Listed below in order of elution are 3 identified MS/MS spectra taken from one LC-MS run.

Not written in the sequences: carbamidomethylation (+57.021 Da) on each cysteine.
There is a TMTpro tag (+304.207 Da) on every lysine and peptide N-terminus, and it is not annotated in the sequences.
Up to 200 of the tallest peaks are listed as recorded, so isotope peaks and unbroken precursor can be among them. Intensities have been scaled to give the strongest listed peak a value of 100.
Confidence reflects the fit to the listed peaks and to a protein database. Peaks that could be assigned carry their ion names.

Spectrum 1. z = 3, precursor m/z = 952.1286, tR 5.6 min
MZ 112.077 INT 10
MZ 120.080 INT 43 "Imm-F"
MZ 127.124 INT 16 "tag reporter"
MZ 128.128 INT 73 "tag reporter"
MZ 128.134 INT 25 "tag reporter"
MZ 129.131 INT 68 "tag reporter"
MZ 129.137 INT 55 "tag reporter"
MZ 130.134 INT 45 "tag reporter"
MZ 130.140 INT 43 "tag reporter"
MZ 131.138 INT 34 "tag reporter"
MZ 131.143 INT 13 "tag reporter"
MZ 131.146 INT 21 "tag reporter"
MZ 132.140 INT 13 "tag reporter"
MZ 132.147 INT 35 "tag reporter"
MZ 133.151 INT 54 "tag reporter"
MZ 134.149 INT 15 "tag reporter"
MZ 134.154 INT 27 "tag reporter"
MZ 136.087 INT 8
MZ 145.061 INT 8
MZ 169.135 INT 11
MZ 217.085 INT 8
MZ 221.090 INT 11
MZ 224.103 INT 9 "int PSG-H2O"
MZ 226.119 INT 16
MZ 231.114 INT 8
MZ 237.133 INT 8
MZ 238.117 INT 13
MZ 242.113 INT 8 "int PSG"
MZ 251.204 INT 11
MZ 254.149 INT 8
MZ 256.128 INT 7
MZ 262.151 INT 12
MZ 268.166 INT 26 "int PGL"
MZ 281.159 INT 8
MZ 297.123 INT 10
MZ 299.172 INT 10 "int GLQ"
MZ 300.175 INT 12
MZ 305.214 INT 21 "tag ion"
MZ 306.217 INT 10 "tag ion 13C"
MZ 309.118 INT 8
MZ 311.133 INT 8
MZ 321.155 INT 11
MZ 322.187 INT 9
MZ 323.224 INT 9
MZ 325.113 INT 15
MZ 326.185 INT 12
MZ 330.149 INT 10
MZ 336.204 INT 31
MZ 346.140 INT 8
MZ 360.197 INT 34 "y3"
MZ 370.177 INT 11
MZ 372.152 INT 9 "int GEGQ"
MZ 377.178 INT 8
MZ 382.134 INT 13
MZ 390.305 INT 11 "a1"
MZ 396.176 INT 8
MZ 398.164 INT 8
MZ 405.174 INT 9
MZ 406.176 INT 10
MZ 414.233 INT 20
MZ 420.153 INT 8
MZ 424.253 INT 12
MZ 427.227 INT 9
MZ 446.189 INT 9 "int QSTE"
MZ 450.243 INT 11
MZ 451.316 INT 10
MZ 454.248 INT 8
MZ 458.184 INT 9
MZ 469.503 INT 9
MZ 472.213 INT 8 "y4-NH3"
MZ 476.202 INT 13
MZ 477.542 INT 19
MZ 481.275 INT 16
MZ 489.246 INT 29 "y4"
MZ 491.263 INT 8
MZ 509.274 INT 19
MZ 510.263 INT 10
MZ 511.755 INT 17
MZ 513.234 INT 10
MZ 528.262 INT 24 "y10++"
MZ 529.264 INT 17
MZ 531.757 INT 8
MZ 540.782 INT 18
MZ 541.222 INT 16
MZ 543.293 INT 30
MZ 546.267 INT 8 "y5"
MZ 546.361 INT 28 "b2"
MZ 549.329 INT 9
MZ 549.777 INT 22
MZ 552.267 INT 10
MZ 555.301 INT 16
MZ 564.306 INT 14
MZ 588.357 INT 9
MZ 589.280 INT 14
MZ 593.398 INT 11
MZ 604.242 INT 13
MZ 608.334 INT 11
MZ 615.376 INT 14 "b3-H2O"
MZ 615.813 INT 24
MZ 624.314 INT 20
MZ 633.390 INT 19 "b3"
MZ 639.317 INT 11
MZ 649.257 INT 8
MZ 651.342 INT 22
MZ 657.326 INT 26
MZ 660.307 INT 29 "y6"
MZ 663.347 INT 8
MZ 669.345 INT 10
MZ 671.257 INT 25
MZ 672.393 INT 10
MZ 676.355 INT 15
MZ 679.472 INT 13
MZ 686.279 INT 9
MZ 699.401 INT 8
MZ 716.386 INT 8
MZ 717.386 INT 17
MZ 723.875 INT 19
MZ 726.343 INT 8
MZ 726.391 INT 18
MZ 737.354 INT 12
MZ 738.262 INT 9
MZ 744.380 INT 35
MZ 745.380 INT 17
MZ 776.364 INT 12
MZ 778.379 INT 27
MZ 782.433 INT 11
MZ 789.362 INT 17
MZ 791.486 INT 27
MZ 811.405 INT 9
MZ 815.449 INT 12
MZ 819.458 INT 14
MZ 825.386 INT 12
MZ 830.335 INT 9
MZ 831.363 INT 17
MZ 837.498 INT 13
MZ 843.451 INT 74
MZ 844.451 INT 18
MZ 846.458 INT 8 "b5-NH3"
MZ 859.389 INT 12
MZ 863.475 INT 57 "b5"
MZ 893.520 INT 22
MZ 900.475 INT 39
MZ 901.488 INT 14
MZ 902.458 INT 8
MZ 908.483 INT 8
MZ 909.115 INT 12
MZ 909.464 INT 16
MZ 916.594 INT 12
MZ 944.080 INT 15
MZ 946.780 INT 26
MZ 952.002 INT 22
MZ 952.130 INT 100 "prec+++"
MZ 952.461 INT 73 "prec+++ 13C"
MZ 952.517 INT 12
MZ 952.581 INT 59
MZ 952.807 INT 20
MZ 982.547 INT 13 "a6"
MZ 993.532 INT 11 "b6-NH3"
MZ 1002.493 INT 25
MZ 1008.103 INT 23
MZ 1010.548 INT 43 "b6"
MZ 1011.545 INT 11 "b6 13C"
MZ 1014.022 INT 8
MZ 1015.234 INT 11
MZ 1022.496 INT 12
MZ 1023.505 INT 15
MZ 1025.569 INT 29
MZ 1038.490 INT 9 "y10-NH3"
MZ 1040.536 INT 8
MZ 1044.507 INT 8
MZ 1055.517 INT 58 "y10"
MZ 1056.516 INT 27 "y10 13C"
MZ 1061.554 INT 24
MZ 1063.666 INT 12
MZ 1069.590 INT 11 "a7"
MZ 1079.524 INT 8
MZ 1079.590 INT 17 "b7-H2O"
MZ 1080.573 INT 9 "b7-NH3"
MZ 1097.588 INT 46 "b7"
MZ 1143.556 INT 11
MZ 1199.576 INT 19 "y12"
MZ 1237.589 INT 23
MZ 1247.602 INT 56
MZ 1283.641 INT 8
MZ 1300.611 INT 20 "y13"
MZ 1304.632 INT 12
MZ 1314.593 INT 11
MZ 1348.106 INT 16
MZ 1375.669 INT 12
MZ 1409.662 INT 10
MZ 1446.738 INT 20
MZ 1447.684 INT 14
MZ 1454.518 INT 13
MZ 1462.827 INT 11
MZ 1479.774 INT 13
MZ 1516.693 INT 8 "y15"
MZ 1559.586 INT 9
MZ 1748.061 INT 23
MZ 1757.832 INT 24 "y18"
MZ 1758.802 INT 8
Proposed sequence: LQSTEFSPSGSETGSPGLQNGEGQR (prob. 90%)
Precursor error: -2.2 ppm
Cleavages seen: 13 of 24
Precursor neutral mass: 2853.364 Da
Residues the ladder does not order: L1-Q2, T4-E5, P8-G10, S11-E12, G14-S15, P16-Q19, G23-R25

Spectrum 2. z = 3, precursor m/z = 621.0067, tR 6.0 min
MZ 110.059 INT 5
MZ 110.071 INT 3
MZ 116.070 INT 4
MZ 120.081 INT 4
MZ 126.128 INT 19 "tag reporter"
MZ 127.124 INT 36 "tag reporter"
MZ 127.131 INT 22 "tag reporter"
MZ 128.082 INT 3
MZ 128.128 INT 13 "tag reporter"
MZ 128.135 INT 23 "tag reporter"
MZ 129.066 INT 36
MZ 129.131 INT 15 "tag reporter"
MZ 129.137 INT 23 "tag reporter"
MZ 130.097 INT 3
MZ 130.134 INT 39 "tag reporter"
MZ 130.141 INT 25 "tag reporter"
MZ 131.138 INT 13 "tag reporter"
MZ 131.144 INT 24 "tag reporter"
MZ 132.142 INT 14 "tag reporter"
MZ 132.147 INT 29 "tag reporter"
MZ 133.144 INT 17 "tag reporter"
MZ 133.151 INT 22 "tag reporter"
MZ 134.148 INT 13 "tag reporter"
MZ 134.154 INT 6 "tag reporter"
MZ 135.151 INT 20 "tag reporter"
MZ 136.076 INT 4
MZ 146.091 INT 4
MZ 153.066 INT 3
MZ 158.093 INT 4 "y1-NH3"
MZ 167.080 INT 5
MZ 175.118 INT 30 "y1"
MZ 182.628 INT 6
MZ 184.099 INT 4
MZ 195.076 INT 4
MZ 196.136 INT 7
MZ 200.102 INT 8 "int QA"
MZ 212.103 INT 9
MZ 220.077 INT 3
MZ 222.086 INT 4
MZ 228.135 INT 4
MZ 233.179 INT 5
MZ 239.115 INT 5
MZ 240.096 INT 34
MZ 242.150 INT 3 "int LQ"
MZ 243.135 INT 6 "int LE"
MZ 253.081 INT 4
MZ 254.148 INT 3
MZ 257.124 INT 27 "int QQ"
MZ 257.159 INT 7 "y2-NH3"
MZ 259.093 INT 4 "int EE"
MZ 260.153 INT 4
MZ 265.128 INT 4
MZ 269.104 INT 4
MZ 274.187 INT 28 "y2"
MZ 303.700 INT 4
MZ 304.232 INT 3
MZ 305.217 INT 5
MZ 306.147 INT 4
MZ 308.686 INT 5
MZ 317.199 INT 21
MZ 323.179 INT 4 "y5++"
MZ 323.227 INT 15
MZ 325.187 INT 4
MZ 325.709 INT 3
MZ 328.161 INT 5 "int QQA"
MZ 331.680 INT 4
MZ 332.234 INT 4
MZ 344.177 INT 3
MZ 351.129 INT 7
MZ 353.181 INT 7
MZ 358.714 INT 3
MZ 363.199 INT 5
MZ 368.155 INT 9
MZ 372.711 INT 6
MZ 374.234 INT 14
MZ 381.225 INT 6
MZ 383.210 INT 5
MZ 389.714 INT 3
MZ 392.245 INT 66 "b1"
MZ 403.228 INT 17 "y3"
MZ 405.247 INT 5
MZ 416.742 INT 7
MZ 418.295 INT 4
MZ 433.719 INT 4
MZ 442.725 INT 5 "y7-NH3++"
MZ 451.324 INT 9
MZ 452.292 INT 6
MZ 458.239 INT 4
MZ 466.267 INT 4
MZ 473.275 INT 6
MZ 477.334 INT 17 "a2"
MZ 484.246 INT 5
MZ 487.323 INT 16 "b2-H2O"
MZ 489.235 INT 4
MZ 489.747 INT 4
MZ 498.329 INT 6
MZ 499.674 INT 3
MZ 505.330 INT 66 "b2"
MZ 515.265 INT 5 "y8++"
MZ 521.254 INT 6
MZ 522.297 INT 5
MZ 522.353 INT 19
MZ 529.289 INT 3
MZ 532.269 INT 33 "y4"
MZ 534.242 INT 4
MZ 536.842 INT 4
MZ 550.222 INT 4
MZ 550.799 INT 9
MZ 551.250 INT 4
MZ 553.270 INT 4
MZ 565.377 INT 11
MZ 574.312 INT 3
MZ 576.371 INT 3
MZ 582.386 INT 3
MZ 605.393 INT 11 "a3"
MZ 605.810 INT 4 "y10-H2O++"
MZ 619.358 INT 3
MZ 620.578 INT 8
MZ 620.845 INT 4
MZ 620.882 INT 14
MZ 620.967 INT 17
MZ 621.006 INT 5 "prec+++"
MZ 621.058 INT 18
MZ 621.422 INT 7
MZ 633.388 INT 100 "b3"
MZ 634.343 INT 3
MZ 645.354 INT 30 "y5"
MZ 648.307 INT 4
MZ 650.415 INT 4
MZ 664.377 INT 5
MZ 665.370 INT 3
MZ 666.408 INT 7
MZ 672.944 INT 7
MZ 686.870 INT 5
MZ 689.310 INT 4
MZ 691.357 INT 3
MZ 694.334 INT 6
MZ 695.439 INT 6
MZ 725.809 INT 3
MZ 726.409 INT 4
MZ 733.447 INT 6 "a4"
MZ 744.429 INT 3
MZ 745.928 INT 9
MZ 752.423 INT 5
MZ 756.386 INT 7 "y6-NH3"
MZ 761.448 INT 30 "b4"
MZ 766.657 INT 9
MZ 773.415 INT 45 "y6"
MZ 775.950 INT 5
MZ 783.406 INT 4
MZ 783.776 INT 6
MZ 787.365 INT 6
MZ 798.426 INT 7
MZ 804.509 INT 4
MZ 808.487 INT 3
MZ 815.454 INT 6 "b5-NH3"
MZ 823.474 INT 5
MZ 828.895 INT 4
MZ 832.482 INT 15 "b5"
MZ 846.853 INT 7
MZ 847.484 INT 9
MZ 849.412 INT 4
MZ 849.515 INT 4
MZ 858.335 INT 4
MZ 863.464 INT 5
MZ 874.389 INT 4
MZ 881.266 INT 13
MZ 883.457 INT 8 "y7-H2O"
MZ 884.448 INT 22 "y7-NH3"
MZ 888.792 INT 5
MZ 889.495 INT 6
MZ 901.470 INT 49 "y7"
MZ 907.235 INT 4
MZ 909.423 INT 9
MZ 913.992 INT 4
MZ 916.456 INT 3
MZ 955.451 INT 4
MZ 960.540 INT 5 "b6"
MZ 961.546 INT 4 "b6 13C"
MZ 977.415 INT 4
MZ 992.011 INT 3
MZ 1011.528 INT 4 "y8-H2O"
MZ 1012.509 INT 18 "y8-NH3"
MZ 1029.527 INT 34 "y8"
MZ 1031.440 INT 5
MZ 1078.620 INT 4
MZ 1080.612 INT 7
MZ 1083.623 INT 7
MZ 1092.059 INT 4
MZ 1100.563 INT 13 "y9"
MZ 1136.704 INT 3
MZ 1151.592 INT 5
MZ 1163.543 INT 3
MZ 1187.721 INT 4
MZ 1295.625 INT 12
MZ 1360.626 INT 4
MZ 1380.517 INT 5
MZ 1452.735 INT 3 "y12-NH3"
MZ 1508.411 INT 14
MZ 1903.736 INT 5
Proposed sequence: SLQQAQQQLEEVR (prob. 99%)
Precursor error: -2.3 ppm
Cleavages seen: 12 of 12
Precursor neutral mass: 1859.998 Da
Residues the ladder does not order: none

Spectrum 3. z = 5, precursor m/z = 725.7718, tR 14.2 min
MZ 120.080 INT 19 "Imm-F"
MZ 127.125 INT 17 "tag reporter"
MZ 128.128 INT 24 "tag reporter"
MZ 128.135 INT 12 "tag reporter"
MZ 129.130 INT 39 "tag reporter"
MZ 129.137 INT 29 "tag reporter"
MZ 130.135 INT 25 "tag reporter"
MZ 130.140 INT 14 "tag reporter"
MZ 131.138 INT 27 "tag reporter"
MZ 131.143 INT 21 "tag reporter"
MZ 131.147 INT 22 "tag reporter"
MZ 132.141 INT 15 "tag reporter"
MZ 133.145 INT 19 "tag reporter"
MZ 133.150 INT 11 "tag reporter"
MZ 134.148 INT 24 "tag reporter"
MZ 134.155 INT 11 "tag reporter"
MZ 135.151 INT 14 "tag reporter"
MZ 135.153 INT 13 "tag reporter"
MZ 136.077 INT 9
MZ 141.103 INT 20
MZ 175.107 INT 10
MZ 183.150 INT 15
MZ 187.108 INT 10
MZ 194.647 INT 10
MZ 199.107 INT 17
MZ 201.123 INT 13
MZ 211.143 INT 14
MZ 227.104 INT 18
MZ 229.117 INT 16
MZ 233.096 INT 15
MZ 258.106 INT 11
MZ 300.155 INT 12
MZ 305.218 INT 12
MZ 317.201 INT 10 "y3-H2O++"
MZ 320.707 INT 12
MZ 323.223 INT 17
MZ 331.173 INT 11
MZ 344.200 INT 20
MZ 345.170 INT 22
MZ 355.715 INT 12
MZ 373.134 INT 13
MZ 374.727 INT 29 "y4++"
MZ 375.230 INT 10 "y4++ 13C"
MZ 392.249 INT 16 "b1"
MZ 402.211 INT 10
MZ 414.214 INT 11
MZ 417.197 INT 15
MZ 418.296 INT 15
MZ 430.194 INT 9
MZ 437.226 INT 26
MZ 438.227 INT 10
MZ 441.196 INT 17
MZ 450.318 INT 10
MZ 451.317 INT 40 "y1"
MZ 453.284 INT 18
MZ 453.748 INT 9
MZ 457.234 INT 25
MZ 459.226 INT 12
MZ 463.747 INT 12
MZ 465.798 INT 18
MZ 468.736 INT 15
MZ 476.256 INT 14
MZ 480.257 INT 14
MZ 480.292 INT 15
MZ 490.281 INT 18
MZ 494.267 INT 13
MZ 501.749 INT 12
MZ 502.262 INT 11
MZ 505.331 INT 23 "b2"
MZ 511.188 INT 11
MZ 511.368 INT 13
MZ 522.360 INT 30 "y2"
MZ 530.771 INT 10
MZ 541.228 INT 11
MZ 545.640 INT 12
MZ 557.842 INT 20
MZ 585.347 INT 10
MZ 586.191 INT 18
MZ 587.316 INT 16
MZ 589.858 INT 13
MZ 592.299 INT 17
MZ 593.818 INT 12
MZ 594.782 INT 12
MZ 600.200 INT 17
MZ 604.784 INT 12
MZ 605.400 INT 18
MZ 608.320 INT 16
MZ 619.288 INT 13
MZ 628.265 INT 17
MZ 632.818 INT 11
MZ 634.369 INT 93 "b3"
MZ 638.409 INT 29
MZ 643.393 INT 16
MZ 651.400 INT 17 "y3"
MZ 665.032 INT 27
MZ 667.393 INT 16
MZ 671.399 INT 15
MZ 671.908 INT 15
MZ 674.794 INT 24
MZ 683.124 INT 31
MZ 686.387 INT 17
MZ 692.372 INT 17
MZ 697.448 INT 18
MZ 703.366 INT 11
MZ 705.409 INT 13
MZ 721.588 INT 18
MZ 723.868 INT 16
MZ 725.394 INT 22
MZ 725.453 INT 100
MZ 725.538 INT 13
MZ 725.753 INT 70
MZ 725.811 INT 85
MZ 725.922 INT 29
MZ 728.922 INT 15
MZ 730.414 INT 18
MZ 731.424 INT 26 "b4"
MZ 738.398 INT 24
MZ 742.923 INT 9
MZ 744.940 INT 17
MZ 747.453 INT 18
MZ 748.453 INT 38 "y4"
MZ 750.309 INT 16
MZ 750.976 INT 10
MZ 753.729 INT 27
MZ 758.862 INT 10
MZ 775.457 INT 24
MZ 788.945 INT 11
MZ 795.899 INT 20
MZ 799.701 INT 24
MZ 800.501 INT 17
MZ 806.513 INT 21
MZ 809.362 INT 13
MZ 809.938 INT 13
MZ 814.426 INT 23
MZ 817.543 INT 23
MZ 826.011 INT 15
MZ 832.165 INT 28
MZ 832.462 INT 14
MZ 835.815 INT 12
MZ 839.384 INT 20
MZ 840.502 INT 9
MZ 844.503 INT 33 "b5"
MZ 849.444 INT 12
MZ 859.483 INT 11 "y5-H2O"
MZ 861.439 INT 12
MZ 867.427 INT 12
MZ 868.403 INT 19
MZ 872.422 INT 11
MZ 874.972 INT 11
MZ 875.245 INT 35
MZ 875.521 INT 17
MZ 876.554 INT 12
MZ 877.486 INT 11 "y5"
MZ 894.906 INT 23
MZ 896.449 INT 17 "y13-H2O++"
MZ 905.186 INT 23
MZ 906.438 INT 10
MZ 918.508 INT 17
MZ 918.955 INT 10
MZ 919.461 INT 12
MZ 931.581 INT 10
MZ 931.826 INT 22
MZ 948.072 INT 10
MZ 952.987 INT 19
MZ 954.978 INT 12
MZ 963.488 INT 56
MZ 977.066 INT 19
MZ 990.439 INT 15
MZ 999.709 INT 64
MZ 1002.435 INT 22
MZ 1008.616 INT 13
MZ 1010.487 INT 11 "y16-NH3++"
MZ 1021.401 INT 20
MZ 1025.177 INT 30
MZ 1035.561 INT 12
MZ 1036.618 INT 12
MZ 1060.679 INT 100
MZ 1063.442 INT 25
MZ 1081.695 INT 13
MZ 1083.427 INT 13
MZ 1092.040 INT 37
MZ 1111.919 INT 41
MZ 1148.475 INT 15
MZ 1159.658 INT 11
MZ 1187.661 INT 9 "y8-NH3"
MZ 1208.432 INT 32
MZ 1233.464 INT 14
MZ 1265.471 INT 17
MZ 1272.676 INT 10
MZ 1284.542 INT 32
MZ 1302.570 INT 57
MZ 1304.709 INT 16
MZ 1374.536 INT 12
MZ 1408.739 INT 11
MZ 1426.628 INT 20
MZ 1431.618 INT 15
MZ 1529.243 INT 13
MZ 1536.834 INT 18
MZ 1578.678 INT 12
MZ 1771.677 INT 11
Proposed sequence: SLEPLPSSGPDFGGLGEEAEFVEVEPEAK (prob. 90%)
Precursor error: -4.2 ppm
Cleavages seen: 10 of 28
Precursor neutral mass: 3623.823 Da
Residues the ladder does not order: P6-V24

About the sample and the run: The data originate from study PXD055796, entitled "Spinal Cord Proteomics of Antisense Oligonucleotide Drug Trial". The sample material stems from Homo sapiens. Recorded for this sample: run type: fraction series; material: spinal cord tissue; extract: high-pH reversed-phase peptide fraction; fraction: 55. The proteins underwent trypsin digestion. The measurements used Orbitrap Astral as the mass spectrometer and HCD for fragmentation.